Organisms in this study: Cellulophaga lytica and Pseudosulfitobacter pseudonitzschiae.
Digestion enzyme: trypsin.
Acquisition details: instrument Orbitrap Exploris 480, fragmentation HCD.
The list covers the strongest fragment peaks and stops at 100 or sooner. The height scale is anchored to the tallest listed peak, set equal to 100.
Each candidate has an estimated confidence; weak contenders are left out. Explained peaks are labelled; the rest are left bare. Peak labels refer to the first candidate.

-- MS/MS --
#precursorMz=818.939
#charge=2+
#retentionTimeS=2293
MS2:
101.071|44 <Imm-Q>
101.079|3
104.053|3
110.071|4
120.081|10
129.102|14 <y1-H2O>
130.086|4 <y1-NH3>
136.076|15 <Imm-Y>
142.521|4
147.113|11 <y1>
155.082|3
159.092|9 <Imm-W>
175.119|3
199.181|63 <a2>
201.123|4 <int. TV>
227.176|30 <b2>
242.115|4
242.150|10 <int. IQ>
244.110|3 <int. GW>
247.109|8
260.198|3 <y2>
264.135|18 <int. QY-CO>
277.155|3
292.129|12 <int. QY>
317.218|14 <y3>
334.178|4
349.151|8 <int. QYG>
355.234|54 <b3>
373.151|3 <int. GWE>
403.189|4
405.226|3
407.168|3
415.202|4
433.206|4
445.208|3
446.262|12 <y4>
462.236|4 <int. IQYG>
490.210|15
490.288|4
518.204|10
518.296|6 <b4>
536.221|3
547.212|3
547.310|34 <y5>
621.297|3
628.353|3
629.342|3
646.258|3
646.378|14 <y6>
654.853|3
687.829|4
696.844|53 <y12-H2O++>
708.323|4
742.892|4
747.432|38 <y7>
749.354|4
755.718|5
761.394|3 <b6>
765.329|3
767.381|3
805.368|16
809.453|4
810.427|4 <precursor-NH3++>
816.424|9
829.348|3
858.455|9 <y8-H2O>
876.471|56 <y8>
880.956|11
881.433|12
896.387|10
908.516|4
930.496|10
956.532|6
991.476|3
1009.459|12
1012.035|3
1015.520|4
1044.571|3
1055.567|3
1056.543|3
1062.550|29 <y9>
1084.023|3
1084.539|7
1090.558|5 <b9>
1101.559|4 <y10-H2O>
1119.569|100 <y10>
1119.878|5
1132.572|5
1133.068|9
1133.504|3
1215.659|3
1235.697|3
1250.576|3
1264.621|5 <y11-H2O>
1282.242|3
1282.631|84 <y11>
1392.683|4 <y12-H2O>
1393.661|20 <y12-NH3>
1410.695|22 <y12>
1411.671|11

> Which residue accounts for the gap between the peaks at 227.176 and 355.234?
The two peaks differ by 128.058; this matches glutamine (Q), residue mass 128.059.

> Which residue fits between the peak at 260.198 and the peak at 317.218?
The match is glycine (G): gap 57.020, residue mass 57.021.

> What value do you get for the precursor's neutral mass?
The neutral mass is 1635.863 Da, from (m/z − 1.00728) × 2.

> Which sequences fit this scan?
LIQYGWETVTEGLK - very strong

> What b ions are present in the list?
b2, b3, b4, b6 and b9.

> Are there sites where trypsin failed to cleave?
No missed cleavages.